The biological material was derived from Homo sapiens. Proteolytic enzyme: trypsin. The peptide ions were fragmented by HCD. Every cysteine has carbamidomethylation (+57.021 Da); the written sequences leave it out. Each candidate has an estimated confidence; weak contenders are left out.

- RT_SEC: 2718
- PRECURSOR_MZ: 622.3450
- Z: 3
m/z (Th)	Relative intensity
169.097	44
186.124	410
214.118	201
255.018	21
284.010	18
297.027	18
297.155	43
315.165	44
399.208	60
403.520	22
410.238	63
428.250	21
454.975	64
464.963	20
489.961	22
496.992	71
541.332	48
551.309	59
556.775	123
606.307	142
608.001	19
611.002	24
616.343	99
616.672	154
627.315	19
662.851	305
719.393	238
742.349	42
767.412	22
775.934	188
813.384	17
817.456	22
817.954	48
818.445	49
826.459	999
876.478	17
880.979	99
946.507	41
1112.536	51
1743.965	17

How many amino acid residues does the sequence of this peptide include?
Its length is 17 residues.

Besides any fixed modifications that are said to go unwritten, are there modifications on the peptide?
No.

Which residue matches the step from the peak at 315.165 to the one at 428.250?
With a residue mass of 113.084, leucine or isoleucine (L/I) matches the gap of 113.085.

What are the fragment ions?
399.208 is y3 +HSR, 627.315 is y5 +LD, 742.349 is y6 +D, 813.384 is y7 +A, 1112.536 is y10 +GNK, 556.775 is y10++, 606.307 is y11++ +V, 662.851 is y12++ +L, 719.393 is y13++ +I, 775.934 is y14++ +L, 826.459 is y15++ +T, 551.309 is y15+++, 214.118 is b2 +NV, 315.165 is b3 +T, 428.250 is b4 +L, 541.332 is b5 +I, 817.456 is y15-H2O++, 297.155 is b3-H2O, 410.238 is b4-H2O, 186.124 is a2, 616.343 is prec-H2O+++, 616.672 is prec-NH3+++

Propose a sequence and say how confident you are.
* NVTLILVGNKADLDHSR - 0.99